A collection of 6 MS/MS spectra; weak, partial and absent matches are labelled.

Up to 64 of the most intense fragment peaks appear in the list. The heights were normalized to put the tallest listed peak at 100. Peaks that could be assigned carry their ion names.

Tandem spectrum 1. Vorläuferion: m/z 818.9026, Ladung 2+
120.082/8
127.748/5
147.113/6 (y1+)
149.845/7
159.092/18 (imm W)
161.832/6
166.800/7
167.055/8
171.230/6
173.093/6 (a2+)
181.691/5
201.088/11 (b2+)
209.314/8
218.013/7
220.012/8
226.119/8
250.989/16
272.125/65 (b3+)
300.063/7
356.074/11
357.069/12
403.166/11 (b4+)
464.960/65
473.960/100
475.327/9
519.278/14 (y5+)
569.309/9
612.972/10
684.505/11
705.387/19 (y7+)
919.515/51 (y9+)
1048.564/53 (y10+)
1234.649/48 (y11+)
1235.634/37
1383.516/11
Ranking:
* EAAMWETLSVTGVDK: confident, 99%
Species: Homo sapiens

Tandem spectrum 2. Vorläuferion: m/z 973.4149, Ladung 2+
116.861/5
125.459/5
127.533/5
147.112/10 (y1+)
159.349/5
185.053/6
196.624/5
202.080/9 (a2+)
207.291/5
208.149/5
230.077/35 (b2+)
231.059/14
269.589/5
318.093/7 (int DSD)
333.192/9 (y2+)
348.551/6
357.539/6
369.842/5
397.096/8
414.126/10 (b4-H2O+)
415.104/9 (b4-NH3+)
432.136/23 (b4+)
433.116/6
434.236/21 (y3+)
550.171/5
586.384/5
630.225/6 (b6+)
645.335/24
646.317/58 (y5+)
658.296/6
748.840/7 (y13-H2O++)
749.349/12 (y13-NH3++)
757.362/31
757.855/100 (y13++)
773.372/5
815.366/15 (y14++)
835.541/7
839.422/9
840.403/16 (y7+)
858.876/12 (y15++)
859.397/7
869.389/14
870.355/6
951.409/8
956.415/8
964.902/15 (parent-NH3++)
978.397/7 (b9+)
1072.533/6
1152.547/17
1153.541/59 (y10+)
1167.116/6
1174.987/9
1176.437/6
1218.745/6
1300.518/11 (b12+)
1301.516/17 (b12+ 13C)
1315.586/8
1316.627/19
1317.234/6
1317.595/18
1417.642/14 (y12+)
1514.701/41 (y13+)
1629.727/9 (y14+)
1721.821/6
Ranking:
* NDSDPTYGQQGHPN[Deamidated]TWK: fairly confident, 95%
Species: Homo sapiens

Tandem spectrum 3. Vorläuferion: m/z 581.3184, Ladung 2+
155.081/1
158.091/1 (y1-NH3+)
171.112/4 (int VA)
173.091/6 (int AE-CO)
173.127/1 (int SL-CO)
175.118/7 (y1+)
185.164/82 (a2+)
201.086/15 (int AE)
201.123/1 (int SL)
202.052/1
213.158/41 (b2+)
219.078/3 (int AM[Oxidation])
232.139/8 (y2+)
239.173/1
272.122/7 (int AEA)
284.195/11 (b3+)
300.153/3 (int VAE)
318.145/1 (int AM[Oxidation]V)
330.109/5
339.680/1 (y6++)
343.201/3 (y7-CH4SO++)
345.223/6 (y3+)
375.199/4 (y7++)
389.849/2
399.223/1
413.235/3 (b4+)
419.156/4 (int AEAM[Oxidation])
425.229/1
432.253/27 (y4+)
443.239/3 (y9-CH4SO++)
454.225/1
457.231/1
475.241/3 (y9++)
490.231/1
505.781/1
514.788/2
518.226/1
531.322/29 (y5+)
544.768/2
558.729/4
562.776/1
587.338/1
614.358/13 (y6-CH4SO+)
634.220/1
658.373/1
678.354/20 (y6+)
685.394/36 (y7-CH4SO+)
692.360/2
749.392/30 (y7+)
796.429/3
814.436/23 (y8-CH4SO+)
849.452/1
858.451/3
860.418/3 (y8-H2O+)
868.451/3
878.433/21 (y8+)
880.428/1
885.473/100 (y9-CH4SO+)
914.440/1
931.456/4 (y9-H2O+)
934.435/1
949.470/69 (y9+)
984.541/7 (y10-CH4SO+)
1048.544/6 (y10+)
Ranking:
* LVAEAM[Oxidation]VSLGR: confident, 99%
Species: Homo sapiens

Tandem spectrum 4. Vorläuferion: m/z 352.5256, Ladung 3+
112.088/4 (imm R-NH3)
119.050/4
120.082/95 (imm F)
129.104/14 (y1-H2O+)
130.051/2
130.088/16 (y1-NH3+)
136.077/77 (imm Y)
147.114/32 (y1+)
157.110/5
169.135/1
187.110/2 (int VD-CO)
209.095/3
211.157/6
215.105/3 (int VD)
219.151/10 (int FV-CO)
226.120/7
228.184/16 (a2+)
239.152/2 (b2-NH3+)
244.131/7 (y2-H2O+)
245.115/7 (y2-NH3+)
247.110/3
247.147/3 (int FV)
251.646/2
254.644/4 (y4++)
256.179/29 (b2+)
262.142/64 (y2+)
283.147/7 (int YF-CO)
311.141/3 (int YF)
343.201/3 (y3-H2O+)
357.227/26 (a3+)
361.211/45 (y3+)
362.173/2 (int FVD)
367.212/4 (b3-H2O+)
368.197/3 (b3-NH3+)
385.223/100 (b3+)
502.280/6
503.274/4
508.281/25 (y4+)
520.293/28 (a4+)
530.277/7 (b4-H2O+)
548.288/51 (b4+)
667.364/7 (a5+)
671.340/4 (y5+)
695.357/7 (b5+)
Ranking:
* RVEYFVDK: confident, 99%
Species: Homo sapiens

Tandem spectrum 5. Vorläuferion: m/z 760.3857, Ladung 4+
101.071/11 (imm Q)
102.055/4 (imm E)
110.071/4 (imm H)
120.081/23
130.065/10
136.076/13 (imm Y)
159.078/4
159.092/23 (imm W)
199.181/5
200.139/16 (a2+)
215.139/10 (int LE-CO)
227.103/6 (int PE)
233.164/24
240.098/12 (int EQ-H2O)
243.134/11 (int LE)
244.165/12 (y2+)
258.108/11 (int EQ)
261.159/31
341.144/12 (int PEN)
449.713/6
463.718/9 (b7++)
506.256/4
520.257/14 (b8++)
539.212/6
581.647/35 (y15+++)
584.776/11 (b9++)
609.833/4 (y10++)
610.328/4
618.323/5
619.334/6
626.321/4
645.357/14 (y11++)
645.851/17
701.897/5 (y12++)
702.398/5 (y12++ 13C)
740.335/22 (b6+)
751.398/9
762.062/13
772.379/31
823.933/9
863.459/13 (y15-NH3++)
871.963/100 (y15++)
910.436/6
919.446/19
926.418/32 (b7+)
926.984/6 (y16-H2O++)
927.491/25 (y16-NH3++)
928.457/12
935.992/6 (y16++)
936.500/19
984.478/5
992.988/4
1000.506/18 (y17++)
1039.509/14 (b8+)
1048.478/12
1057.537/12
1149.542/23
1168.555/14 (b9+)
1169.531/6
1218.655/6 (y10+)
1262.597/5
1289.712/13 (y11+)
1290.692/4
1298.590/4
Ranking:
* NIDHM[Oxidation]LWLEQPENIATC[Carbamidomethyl]IALRPYPK: fairly confident, 90%
Species: Homo sapiens

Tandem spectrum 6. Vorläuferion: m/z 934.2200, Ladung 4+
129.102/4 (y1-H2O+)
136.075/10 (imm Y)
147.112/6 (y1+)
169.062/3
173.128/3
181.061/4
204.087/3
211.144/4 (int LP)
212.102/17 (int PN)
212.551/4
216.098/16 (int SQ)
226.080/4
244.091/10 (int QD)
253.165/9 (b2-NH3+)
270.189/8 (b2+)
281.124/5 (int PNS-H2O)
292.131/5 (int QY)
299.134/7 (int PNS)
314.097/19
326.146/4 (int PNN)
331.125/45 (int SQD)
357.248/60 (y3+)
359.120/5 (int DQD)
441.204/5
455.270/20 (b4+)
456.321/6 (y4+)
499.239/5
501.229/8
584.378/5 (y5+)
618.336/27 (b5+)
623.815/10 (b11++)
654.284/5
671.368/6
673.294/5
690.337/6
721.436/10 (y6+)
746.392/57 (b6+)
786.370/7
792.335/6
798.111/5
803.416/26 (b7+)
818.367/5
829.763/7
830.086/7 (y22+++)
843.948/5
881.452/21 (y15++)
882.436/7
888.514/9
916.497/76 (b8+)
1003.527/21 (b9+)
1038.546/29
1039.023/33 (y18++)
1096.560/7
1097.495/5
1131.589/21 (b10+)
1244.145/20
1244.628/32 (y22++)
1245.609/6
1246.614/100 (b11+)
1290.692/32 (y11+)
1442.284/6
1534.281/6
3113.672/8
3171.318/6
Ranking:
* LRGQYQGLSQDPNSLSN[Deamidated]LDQDLPNNMIHQVPIK: leaning, 75%
* LRGQYQGLSQDPN[Deamidated]SLSNLDQDLPNNMIHQVPIK: doubtful, 20%
The fragments leave the site open.
Species: Homo sapiens

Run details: Sample organism: Homo sapiens. Proteins were subjected to digestion with trypsin. Ion dissociation was performed by HCD.